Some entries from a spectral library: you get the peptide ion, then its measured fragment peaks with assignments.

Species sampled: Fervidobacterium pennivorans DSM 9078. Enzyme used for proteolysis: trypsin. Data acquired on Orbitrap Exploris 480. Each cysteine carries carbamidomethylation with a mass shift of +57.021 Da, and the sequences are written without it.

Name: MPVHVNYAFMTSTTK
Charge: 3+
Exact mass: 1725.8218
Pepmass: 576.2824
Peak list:
120.081   41 <immonium F>
120.091   6
129.103   10 <y_1-H2O>
136.076   34 <immonium Y>
147.112   12 <y_1>
164.301   7
179.489   6
221.084   15
226.544   80
237.135   10
239.095   29
285.010   18
299.062   29
322.824   7
334.185   12 <internal PVH>
339.675   9 <b_6++>
349.211   8 <y_3>
351.175   10 <internal HVN>
355.070   100
365.230   15
393.224   25
407.706   8
415.036   12
436.259   27
464.262   84
537.288   26 <y_5>
549.346   10
668.326   18 <y_6>
678.336   13 <b_6>
700.333   8 <y_12++>
815.399   30 <y_7>
819.128   8
886.433   15 <y_8>
912.434   10 <b_8>
Assignment confidence: 0.99

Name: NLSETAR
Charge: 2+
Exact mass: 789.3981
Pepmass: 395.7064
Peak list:
129.102   7
151.578   4
152.575   4
155.118   15
175.120   20 <y_1>
183.113   20
183.157   4
189.584   4
200.139   60 <a_2>
208.954   6
222.144   5
226.547   48
228.135   11 <b_2>
246.156   5 <y_2>
317.133   4
343.677   8
347.204   15 <y_3>
378.181   6
442.279   6
443.275   7
476.243   19 <y_4>
490.227   4
531.359   4
545.265   6 <b_5>
563.278   100 <y_5>
676.357   6 <y_6>
686.343   17
Assignment confidence: 0.99